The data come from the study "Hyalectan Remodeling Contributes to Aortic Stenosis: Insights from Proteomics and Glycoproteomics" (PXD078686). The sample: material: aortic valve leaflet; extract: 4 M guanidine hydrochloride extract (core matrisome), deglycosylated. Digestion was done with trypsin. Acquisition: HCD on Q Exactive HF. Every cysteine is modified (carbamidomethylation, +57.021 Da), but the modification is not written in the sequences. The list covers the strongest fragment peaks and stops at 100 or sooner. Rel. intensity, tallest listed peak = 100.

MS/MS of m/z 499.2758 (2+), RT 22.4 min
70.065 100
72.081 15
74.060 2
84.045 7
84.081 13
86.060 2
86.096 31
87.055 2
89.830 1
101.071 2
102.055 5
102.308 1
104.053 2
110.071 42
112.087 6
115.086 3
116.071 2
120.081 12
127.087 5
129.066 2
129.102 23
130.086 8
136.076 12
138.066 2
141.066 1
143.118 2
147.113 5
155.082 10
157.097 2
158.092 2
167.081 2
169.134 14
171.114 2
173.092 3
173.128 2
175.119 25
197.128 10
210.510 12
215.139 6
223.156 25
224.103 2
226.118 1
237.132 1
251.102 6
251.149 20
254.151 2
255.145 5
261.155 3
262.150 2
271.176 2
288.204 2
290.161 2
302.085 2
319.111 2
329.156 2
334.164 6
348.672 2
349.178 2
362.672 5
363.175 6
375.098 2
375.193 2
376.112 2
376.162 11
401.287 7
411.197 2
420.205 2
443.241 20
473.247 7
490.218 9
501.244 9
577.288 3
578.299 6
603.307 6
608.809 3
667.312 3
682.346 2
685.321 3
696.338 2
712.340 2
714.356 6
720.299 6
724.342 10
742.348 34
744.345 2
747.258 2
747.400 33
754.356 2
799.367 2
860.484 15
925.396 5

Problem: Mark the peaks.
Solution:
175.12: y1
288.20: y2
401.29: y3
747.40: y7
860.48: y8
251.15: b2
158.09: y1-17
271.18: y2-17
223.16: a2
86.10: L/I immonium
110.07: H immonium
112.09: R-17 immonium

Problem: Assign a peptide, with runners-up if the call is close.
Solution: {"HLSSGDLLR": "high"}

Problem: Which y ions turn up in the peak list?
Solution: y1, y2, y3, y7 and y8.